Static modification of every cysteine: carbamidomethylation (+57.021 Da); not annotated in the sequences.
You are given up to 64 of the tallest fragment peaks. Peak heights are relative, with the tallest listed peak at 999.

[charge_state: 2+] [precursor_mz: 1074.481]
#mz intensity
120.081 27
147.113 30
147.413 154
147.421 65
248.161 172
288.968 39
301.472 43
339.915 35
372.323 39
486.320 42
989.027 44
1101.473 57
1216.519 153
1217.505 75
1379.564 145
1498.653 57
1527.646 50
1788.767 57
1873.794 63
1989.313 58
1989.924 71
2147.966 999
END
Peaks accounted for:
147.113,y1
248.161,y2
1101.473,b10
1216.519,b11
1379.564,b12
1873.794,y15-H2O
2147.966,precursor
120.081,imm F
Peptide call: AQGEEIRSDDDYFTCITK (90%)
Intensity explained: 66% | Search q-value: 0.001 | Precursor neutral mass: 2146.947 Da

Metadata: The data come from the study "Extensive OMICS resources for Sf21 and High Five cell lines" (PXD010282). Species listed for the study: Spodoptera frugiperda and Trichoplusia ni. The proteins underwent trypsin digestion. Fragment m/z values are singly charged equivalents where a charge could be assigned, and as recorded otherwise.